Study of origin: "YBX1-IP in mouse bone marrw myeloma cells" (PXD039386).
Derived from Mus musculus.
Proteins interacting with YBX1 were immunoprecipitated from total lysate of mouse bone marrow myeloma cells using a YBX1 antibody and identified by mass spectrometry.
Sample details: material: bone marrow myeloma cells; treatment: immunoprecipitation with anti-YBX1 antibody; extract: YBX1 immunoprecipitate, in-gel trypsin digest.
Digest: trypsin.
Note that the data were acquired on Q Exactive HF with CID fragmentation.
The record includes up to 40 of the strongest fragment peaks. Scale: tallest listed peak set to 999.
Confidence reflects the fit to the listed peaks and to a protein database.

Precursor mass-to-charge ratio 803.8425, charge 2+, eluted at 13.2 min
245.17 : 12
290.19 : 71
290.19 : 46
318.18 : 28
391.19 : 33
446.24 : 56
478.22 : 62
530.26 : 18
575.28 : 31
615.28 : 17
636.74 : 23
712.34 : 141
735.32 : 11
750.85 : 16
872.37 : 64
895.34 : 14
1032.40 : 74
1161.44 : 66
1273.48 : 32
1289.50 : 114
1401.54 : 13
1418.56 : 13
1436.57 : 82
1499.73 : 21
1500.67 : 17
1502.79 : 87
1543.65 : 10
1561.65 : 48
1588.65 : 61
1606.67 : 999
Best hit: [Carbamidomethyl]-LFQEC[Carbamidomethyl]C[Carbamidomethyl]PHSTDR (prob. 90%)
Modifications: carbamidomethylation on the N-terminus, carbamidomethylation on C5 and carbamidomethylation on C6 | From protein: Heterogeneous nuclear ribonucleoprotein K (Hnrnpk, P61979) | Residues: 180-191 | Order not fixed by the main ion series: T10-R12
What each peak is: 290.19: a2+, 318.18: b2+, 391.19: y3+, 446.24: b3+, 478.22: y4+, 575.28: b4+, 615.28: y5+, 636.74: y10-NH3++, 712.34: y6+, 735.32: b5+, 872.37: y7+, 895.34: b6+, 1032.40: y8+, 1161.44: y9+, 1289.50: y10+, 1418.56: y11-H2O+, 1436.57: y11+, 1606.67: prec+